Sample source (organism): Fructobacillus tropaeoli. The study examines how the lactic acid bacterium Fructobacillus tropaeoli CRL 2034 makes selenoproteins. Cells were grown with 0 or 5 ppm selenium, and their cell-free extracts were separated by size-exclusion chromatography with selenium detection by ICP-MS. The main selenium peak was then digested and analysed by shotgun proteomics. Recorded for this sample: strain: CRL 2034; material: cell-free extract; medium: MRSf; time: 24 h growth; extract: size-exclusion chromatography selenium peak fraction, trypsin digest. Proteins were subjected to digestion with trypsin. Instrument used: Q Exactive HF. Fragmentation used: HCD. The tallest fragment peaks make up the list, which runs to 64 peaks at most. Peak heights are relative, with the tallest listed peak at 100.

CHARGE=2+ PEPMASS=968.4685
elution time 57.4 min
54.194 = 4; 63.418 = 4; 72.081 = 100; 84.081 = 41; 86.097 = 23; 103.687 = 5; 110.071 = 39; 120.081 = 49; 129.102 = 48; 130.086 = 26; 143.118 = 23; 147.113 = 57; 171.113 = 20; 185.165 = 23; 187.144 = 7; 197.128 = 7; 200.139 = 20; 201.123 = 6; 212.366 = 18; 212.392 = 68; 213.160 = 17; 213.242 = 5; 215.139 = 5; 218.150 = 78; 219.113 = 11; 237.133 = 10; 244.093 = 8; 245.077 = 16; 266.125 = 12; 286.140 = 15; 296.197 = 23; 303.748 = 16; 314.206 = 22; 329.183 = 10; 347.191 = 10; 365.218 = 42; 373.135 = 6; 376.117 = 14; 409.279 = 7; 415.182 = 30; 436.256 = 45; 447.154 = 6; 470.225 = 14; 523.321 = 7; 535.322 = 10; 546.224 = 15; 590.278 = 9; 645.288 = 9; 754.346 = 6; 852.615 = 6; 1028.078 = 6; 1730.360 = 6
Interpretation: AVDEMVHQSFDAAVAFAK (99%)
Modifications: none
Formula: C86H130N22O27S
Theoretical neutral mass: 1934.9196 Da
Matched intensity: 68%
Bond coverage: 10 of 17
Taxon: Fructobacillus tropaeoli
Ions assigned: 147.113: y1; 218.150: y2; 365.218: y3; 436.256: y4; 535.322: y5; 171.113: b2; 286.140: b3; 415.182: b4; 546.224: b5; 645.288: b6; 129.102: y1-18; 130.086: y1-17; 200.139: y2-18; 201.123: y2-17; 143.118: a2; 219.113: AF internal; 237.133: VH internal; 245.077: DE internal; 266.125: HQ internal; 376.117: DEM internal; 72.081: immonium V; 84.081: immonium K-17; 110.071: immonium H; 120.081: immonium F